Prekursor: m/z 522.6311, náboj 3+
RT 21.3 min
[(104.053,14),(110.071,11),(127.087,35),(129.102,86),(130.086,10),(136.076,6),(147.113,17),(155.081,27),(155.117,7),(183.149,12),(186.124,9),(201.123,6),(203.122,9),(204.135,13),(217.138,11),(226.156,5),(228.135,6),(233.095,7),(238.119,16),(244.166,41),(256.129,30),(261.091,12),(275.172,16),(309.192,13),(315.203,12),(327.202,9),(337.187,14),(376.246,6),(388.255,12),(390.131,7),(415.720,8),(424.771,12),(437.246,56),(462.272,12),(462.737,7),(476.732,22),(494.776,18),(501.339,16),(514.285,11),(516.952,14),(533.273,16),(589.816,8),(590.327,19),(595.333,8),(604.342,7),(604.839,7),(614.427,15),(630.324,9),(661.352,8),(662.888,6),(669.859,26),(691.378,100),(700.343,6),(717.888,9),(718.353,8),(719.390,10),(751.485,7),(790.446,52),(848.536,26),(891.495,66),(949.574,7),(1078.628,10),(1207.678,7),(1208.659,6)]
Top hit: KVMEETPHIILAGK
Estimated confidence: almost certain
Not ruled out: none
PTMs: none
Elemental formula: C70H120N18O20S
Calculated mass: 1564.8647 Da
Mass error: +4.3 ppm
Intensity explained: 39%
Bond coverage: 12 of 13
Taxon: Cellulophaga lytica
Measured neutral mass: 1564.871 Da
Stretches of unproven order: E5-T6
Peak identities: 129.10 y1-H2O | 669.86 y12²⁺ | 848.54 y8 | 476.73 b8²⁺ | 147.11 y1 | 501.34 y5 | 533.27 b9²⁺ | 275.17 y3 | 614.43 y6 | 104.05 imm. M | 516.95 precursor-NH3³⁺ | 204.14 y2 | 424.77 y8²⁺ | 388.26 y4 | 110.07 imm. H | 130.09 y1-NH3 | 719.39 y13²⁺ | 1078.63 y10 | 186.12 y2-H2O | 589.82 b10²⁺ | 595.33 y11-H2O²⁺ | 718.35 b6 | 661.35 y12-NH3²⁺ | 604.84 y11²⁺ M+1 | 751.49 y7 | 604.34 y11²⁺ | 390.13 internal MEE | 1207.68 y11 | 376.25 y7²⁺
Probable co-eluting peptide: GPTVTQFAPK [z=2] - 155.08 b2 | 244.17 y2 | 256.13 b3 | 315.20 y3 | 462.27 y4 | 590.33 y5 | 691.38 y6 | 790.45 y7 | 891.50 y8

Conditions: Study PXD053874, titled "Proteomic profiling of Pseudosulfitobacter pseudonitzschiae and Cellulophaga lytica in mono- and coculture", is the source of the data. Species in the dataset: Cellulophaga lytica and Pseudosulfitobacter pseudonitzschiae. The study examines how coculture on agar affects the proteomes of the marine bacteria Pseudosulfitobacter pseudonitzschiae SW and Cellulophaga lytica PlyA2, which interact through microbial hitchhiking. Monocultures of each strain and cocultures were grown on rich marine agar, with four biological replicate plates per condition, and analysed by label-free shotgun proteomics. Proteolysis was carried out with trypsin. Precursors were fragmented using HCD; instrument: Orbitrap Exploris 480.